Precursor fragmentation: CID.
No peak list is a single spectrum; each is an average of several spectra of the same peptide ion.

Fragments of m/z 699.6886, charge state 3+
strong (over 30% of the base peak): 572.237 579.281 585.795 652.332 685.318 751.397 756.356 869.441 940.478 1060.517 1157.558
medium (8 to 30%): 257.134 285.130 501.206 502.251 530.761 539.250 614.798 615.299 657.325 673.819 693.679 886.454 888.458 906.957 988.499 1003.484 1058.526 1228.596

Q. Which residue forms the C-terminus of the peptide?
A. Arginine, written R.

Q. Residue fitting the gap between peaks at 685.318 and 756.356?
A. Difference 71.038, in line with alanine (A) (residue mass 71.037).

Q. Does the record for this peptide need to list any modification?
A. Yes, specifically deamidation on N12.

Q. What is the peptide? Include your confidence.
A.
1. HFTDAIALAPGN(deam)HVLYSNR: 0.99

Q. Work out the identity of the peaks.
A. 257.134 [a2] | 285.130 [b2] | 501.206 [b4] | 502.251 [y8 2+] | 530.761 [y9 2+] | 539.250 [y4] | 572.237 [b5] | 579.281 [y10 2+] | 614.798 [y11 2+] | 615.299 [y11 2+ isotope] | 652.332 [y5] | 657.325 [a6] | 673.819 [b13 2+] | 685.318 [b6] | 693.679 [precursor-H2O 3+] | 751.397 [y6] | 756.356 [b7] | 869.441 [b8] | 888.458 [y7] | 906.957 [y17 2+] | 940.478 [b9] | 1003.484 [y8] | 1060.517 [y9] | 1157.558 [y10] | 1228.596 [y11]

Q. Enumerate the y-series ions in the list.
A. y4, y5, y6, y7, y8, y9, y10, y11 and y17.

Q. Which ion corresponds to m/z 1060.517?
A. The ion at m/z 1060.517 is y9, corresponding to the last 9 residues (GNHVLYSNR), charge 1+.

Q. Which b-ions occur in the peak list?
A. b2, b4, b5, b6, b7, b8, b9 and b13.